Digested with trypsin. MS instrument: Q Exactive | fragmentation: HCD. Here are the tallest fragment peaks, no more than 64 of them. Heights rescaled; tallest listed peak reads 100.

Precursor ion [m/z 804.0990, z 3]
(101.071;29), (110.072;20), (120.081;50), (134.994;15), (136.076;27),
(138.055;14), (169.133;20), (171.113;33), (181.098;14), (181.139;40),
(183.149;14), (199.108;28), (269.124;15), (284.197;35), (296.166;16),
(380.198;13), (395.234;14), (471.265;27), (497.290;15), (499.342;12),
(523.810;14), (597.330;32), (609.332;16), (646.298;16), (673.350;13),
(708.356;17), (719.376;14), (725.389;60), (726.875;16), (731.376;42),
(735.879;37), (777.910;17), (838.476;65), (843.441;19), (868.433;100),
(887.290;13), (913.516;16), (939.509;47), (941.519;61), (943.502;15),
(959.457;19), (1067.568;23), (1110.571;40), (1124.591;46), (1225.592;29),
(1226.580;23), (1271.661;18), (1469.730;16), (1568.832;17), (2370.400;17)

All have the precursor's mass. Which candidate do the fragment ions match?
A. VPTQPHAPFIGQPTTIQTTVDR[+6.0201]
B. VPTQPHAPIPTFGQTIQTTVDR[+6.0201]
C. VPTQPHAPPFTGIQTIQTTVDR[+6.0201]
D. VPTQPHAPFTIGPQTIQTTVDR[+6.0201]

Answer B: VPTQPHAPIPTFGQTIQTTVDR[+6.0201].

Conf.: confident
Labelled peaks:
y1 +R[+6.0201]: 181.14
y2 +D: 296.17
y3 +V: 395.23
y5 +TT: 597.33
y6 +Q: 725.39
y7 +I: 838.48
y8 +T: 939.51
y9 +Q: 1067.57
y10 +G: 1124.59
y11 +F: 1271.66
b7: 731.38
b9 +PI: 941.52
b9^2: 471.27
b16^2: 843.44
y6-17: 708.36
y13-17^2: 726.88
b15-18^2: 777.91
a2: 169.13
int(PT-28): 171.11
int(PT-18): 181.10
int(PT): 199.11
immonium Q: 101.07
immonium H: 110.07
immonium F: 120.08